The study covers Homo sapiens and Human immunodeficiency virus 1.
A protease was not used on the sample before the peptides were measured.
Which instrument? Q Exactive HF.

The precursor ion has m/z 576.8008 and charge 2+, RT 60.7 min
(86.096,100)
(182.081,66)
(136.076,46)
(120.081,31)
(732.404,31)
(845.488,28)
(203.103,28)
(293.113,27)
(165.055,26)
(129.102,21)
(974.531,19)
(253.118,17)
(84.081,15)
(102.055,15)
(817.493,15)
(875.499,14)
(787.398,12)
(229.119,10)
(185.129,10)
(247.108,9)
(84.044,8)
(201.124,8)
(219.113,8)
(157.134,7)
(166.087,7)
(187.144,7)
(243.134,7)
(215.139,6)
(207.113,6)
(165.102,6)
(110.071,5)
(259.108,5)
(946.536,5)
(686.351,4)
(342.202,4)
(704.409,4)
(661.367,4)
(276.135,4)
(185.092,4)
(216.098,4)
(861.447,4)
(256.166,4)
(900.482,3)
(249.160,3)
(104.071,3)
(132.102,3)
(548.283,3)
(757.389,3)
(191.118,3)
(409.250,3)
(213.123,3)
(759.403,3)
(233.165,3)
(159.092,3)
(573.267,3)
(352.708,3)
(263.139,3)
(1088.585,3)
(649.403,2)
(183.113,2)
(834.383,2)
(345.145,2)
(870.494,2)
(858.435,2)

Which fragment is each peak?
182.081 y1, 253.118 y2, 215.139 b2, 787.398 b6, 900.482 b7, 187.144 a2, 759.403 a6, 573.267 internal KEEW, 84.044 immonium E-H2O, 84.081 immonium K-NH3, 86.096 immonium L/I, 102.055 immonium E, 136.076 immonium Y, 159.092 immonium W

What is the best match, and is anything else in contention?
TLKEEWIAY (confidence 0.98)

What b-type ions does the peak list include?
b2, b6 and b7.

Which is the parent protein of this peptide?
TRAF2 and NCK-interacting protein kinase (TNIK, Q9UKE5, Homo sapiens), residues 124 to 132.

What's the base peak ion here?
Peak m/z 86.096 -> immonium L/I: the immonium ion of leucine or isoleucine.